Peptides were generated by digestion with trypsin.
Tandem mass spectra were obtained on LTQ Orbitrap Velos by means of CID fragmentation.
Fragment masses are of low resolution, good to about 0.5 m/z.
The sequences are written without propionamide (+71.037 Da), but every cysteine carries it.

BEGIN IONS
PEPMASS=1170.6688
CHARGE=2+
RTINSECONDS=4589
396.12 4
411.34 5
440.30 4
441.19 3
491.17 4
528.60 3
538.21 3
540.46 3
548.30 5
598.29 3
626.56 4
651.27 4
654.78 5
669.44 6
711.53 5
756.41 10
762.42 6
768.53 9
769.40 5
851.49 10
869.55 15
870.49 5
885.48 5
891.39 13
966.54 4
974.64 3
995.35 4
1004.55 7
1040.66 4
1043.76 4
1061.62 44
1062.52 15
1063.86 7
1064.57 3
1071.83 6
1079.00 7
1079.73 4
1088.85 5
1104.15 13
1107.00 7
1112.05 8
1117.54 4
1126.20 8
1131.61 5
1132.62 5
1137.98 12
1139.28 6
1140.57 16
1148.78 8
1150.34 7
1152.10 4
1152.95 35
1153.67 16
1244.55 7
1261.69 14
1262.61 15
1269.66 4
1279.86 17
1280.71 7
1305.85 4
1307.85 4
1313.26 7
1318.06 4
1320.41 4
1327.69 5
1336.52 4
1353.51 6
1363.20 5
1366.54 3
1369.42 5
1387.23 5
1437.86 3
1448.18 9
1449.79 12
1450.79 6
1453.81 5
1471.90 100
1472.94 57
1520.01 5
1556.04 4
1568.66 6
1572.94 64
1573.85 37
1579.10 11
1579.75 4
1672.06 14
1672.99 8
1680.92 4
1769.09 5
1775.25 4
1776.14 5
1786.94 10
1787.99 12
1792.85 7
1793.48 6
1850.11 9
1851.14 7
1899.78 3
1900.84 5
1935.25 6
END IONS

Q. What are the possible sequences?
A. DVLLLDVTPLSLGIETLGGVSTK
Posterior probability: 0.99
Competing matches: n/a

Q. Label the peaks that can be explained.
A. 491.17 = y5, 548.30 = y6, 762.42 = y8, 891.39 = y9, 1004.55 = y10, 1061.62 = y11, 1261.69 = y13, 1471.90 = y15, 1572.94 = y16, 1672.06 = y17, 1786.94 = y18, 1063.86 = y21²⁺, 669.44 = b6, 768.53 = b7, 869.55 = b8, 966.54 = b9, 1079.73 = b10, 1279.86 = b12, 1449.79 = b14, 1579.10 = b15, 1850.11 = b18, 1043.76 = y11-H2O, 1453.81 = y15-H2O, 1769.09 = y18-H2O, 1104.15 = y22-H2O²⁺, 651.27 = b6-H2O, 851.49 = b8-H2O, 1148.78 = b11-H2O, 769.40 = b7 M+1, 870.49 = b8 M+1, 1062.52 = y11 M+1, 1280.71 = b12 M+1, 1450.79 = b14 M+1, 1472.94 = y15 M+1, 1573.85 = y16 M+1, 1672.99 = y17 M+1, 1787.99 = y18 M+1, 1851.14 = b18 M+1

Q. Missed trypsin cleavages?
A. Zero.